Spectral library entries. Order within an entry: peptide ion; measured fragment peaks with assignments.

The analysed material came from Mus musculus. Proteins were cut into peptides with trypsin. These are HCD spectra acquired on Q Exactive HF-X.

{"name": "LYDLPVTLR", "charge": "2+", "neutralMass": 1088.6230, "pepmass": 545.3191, "m_z": [101.071, 110.072, 120.081, 129.102, 133.061, 136.076, 147.113, 157.134, 175.119, 215.775, 228.134, 234.124, 244.092, 249.160, 251.148, 277.155, 279.097, 303.934, 312.180, 357.177, 383.191, 392.182, 401.287, 436.758, 516.314, 563.273, 585.372, 639.316, 645.351, 663.387, 698.455, 728.325, 734.417, 812.483, 813.484, 863.463, 875.389, 976.545, 977.519, 988.483], "I": [6, 33, 16, 10, 12, 66, 7, 6, 22, 17, 10, 6, 12, 67, 6, 17, 6, 15, 7, 6, 5, 56, 6, 5, 9, 7, 100, 9, 6, 23, 24, 6, 16, 9, 71, 22, 11, 15, 21, 8], "ann": ["", "", "", "", "", "imm Y", "", "", "y1", "", "", "", "", "a2", "", "b2", "int(YD)", "", "", "", "", "b3", "", "", "", "", "y5", "", "", "", "y6", "", "", "", "y7", "", "", "y8", "", ""]}
Match confidence: 99%